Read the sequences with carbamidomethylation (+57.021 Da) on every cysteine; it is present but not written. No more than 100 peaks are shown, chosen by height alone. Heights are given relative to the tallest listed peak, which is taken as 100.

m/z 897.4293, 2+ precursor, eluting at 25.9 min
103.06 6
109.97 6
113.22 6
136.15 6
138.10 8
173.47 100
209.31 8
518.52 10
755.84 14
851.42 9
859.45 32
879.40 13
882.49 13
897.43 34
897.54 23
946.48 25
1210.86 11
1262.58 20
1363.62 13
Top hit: IAVM(+15.99)TSGGDSPGM(+15.99)NAVVR, highly likely, 90%
Modifications: oxidation on M4 and oxidation on M13
Chemical formula: C72H124N22O27S2
Monoisotopic mass: 1792.8448 Da
Precursor error: -0.4 ppm
Intensity explained: 39%
Cleavages seen: 5 of 17
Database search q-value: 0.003
Protein match: ATP-dependent 6-phosphofructokinase (pfk1, B6JW37)
Location: 197-214
Measured neutral mass: 1792.844 Da
Order not shown by the fragments: I1-V3, S6-D9, P11-R18
Matched peaks: 755.84 (y15^2), 859.45 (y8), 897.43 (parent^2), 946.48 (y9), 1262.58 (y13), 1363.62 (y14)

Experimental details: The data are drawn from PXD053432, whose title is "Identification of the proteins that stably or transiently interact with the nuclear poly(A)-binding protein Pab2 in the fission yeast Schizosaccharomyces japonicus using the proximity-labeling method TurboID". Biological source: Schizosaccharomyces japonicus. The sample: material: vegetative cells; genotype: Pab2-TurboID fusion; treatment: bait: Pab2-TurboID proximity labeling; extract: streptavidin enrichment of biotinylated proteins. Protease for the digest: trypsin. The instrument in this experiment was Orbitrap Fusion; ions were fragmented by HCD.